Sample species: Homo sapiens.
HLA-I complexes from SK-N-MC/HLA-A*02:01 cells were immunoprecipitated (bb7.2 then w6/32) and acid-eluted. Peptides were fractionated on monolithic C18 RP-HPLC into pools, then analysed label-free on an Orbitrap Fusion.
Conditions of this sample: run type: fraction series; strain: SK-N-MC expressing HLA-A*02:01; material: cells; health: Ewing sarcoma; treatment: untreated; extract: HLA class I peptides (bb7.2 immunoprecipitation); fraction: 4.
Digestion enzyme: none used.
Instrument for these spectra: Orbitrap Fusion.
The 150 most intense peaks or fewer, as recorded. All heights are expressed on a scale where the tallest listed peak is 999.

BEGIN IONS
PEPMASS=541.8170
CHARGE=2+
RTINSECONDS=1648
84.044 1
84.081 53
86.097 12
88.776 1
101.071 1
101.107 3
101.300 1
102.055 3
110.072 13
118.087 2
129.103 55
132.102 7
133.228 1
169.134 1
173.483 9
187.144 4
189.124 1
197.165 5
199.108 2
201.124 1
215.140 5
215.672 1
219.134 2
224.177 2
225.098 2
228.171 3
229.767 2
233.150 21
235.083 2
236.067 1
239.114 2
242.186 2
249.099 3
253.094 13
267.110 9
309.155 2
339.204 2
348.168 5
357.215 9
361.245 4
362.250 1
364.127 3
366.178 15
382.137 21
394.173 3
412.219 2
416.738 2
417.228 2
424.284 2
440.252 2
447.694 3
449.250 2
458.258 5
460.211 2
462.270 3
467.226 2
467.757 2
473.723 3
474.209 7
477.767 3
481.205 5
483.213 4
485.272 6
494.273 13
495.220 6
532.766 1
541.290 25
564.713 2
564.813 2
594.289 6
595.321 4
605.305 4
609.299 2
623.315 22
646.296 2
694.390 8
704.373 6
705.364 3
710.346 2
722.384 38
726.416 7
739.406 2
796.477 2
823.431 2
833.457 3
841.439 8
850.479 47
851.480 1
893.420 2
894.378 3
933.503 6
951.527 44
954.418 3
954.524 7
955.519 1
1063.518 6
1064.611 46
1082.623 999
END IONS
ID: KLDHEVKTL
How sure: strong
Molecular formula: C48H83N13O15
Mass error: +5.8 ppm
Share of listed intensity explained: 80%
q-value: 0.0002
Neutral mass: 1081.619 Da
Order not shown by the fragments: none
Assignments: 84.044 immonium E-H2O, 84.081 immonium K-NH3, 86.097 immonium L/I, 101.107 a_1, 102.055 immonium E, 110.072 immonium H, 132.102 y_1, 215.140 y_2-H2O, 224.177 b_2-H2O, 233.150 y_2, 242.186 b_2, 339.204 b_3-H2O, 357.215 b_3, 361.245 y_3, 362.250 y_3+i, 412.219 y_7-H2O^2, 416.738 b_7-H2O^2, 417.228 b_7-NH3^2, 467.757 b_8-NH3^2, 477.767 y_8^2, 494.273 b_4, 595.321 a_5, 605.305 b_5-H2O, 623.315 b_5, 694.390 a_6, 704.373 b_6-H2O, 705.364 b_6-NH3, 722.384 b_6, 726.416 y_6, 823.431 y_7-H2O, 833.457 b_7-NH3, 841.439 y_7, 850.479 b_7, 851.480 b_7+i, 951.527 b_8, 954.524 y_8, 955.519 y_8+i, 1082.623 parent